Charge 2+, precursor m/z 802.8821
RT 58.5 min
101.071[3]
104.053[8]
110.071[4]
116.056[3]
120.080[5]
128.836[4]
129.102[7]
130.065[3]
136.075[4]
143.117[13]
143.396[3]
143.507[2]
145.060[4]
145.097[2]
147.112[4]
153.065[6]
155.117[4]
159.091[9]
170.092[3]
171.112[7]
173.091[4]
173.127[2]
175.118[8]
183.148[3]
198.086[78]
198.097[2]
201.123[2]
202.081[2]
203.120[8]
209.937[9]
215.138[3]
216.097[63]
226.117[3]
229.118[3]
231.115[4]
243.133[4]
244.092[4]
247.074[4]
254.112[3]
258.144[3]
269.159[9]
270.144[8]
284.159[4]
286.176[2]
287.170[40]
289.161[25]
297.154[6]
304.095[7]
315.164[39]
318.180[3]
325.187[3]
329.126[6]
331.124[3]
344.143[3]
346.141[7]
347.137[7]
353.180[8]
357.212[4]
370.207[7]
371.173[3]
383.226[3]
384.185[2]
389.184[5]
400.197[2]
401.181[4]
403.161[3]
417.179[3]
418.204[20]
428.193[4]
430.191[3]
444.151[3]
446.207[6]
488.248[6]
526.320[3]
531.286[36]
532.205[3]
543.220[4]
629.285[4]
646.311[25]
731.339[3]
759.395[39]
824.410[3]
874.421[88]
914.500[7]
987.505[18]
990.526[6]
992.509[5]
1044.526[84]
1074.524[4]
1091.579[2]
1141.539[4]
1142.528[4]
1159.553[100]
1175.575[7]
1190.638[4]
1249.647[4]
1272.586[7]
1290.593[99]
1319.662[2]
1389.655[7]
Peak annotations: y1 = 175.118, y3 = 289.161, y4 = 418.204, y5 = 531.286, y6 = 646.311, y7 = 759.395, y8 = 874.421, y9 = 987.505, y10 = 1044.526, y11 = 1159.553, y12 = 1290.593, y13 = 1389.655, b2 = 145.060, b3 = 216.097, b4 = 315.164, b5 = 446.207, b8 = 731.339, y6-NH3 = 629.285, y11-H2O = 1141.539, y11-NH3 = 1142.528, y12-H2O = 1272.586, b3-H2O = 198.086, b4-H2O = 297.154, b5-H2O = 428.193, b6-H2O = 543.220, a4 = 287.170, internal AV-CO = 143.117, internal AV = 171.112, internal ID-CO = 201.123, internal VM-CO = 203.120, internal IE-CO = 215.138, internal ID = 229.118, internal VM = 231.115, internal IE = 243.133, internal EGG = 244.092, internal MD = 247.074, internal SAV = 258.144, internal MDG = 304.095, internal DLD = 344.143, internal VMD = 346.141, internal SAVM = 389.184, internal VMDG = 403.161, internal AVMD = 417.179, immonium M = 104.053
Best hit: GSAVMDGIDLDIEGGR
Match probability: 99%
Competing matches: -
PTMs: none
Formula: C65H109N19O26S
Monoisotopic mass: 1603.7512 Da
Matched intensity: 79%
Cleavages seen: 13 of 15
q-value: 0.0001
Precursor neutral mass: 1603.750 Da
Specificity: one end was not made by the enzyme

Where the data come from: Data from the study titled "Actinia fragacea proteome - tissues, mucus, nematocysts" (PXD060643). Sample: Actinia fragacea. Conditions of this sample: extract: SDT buffer protein extract, trypsin digest. Proteolysis: trypsin. Instrument: Q Exactive HF; fragmentation: HCD.